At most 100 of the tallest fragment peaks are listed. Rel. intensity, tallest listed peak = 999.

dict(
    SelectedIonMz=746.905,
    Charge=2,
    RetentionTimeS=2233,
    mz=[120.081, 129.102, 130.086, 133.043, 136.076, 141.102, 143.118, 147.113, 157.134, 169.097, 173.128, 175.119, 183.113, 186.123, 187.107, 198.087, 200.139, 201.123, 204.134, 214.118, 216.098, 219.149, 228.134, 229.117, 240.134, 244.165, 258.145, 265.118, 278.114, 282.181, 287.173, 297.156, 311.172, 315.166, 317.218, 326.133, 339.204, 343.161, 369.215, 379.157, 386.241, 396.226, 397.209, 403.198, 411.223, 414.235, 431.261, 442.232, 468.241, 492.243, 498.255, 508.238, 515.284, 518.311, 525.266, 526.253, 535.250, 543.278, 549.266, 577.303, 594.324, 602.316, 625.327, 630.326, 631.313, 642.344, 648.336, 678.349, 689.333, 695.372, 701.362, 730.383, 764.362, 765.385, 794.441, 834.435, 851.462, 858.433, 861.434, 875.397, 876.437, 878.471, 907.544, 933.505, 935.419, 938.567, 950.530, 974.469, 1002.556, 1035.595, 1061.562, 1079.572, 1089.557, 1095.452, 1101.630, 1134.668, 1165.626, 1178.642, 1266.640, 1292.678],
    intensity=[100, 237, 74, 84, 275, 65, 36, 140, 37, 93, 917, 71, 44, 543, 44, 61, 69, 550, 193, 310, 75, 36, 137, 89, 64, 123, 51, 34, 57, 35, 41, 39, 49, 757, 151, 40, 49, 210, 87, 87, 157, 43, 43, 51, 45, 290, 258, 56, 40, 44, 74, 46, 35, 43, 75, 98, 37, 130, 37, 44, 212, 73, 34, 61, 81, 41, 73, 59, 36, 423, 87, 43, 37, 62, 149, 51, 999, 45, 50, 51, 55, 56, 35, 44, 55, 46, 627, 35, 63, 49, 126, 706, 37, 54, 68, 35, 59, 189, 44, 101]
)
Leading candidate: SLNVEVGVTYNLGK
ID confidence: 99%
Competing matches: n/a
Formula: C66H109N17O22
Intensity explained: 77%
Backbone bonds with an ion: 12 of 13
Precursor neutral mass: 1491.795 Da
Residues whose order the peaks leave open: S1-L2
Fragment annotation: y1 at 147.11 | y2 at 204.13 | y3 at 317.22 | y4 at 431.26 | y5 at 594.32 | y6 at 695.37 | y7 at 794.44 | y8 at 851.46 | y9 at 950.53 | y10 at 1079.57 | y11 at 1178.64 | y12 at 1292.68 | b2 at 201.12 | b3 at 315.17 | b4 at 414.24 | b5 at 543.28 | b6 at 642.34 | y1-H2O at 129.10 | y1-NH3 at 130.09 | y2-H2O at 186.12 | y2-NH3 at 187.11 | y5-NH3 at 577.30 | y6-NH3 at 678.35 | y8-NH3 at 834.44 | y9-NH3 at 933.51 | y10-H2O at 1061.56 | b2-H2O at 183.11 | b3-H2O at 297.16 | b4-H2O at 396.23 | b4-NH3 at 397.21 | b5-H2O at 525.27 | b5-NH3 at 526.25 | a2 at 173.13 | a3 at 287.17 | a4 at 386.24 | a5 at 515.28 | int LN-CO at 200.14 | int NV at 214.12 | int LN at 228.13 | int VE at 229.12 | int GVT-H2O at 240.13 | int GVT at 258.15 | int TY at 265.12 | int YN at 278.11 | int NVE at 343.16 | int NVEV at 442.23 | int TYNL at 492.24 | immonium Y at 136.08

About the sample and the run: The proteins were cleaved with trypsin. Fragmentation by HCD; spectra measured on Q Exactive HF.